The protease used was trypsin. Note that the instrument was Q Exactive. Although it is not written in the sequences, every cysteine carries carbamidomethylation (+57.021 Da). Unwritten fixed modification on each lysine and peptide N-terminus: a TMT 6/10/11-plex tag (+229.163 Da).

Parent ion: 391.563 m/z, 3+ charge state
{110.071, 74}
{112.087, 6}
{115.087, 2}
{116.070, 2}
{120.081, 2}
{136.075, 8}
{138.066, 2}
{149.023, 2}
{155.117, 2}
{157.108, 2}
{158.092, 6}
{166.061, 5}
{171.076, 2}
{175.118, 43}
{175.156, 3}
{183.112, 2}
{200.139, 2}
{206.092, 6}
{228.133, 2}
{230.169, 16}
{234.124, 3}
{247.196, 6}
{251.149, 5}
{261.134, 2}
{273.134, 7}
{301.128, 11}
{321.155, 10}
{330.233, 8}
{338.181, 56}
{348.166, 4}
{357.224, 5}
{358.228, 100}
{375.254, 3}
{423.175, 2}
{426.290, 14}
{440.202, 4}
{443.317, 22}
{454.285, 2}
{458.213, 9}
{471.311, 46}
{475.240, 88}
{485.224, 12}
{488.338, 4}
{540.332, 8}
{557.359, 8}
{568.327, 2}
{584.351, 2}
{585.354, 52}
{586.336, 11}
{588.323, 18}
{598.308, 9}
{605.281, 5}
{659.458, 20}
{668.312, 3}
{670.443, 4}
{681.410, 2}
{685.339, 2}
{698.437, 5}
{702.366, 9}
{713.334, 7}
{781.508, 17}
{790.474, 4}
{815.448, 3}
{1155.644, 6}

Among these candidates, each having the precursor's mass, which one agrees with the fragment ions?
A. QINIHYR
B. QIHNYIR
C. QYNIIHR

Candidate A: QINIHYR. A count of matched b and y ions gives 10 for A, 5 for B and 3 for C.

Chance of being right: 99%
Fragment matches: y_1 at 175.118; y_2 at 338.181; y_3 at 475.240; y_4 at 588.323; y_5 at 702.366; y_6 at 815.448; b_1 at 358.228; b_2 at 471.311; b_3 at 585.354; b_4 at 698.437; y_1-H2O at 157.108; y_1-NH3 at 158.092; y_2-NH3 at 321.155; y_3-NH3 at 458.213; y_5-NH3 at 685.339; b_2-NH3 at 454.285; b_3-NH3 at 568.327; b_4-NH3 at 681.410; a_1 at 330.233; a_2 at 443.317; a_3 at 557.359; a_4 at 670.443; int. IN-CO at 200.139; int. IN at 228.133; int. IH at 251.149; int. HY-CO at 273.134; int. HY at 301.128; imm(H) at 110.071; imm(R-NH3) at 112.087; imm(Y) at 136.075; intact tag at 230.169